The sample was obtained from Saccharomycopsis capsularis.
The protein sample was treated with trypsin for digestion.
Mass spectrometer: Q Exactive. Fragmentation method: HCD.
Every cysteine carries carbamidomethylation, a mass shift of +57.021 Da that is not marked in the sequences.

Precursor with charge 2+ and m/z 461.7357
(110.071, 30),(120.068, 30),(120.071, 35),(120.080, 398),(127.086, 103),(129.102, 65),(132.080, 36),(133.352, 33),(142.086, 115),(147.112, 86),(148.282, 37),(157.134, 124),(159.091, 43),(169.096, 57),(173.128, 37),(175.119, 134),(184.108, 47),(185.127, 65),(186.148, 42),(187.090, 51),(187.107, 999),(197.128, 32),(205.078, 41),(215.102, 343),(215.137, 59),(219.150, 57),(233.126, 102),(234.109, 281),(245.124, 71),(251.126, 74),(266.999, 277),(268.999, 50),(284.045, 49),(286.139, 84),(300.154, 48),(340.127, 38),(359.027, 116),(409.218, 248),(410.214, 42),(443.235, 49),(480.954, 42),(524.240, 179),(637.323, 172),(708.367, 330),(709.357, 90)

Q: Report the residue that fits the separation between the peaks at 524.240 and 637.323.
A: Here the gap is 113.083, a match for leucine or isoleucine (L/I) with its residue mass of 113.084.

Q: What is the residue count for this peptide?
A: Residue count: 8.

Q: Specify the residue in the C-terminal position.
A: R = arginine.

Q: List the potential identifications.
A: DVALDFSR
Confidence: 98%
Alternatives: nothing close

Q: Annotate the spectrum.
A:
- 175.12: y1
- 409.22: y3
- 524.24: y4
- 637.32: y5
- 708.37: y6
- 215.10: b2
- 286.14: b3
- 245.12: y2-NH3
- 187.11: a2
- 157.13: internal-AL-CO
- 185.13: internal-AL
- 300.15: internal-ALD
- 120.08: imm. F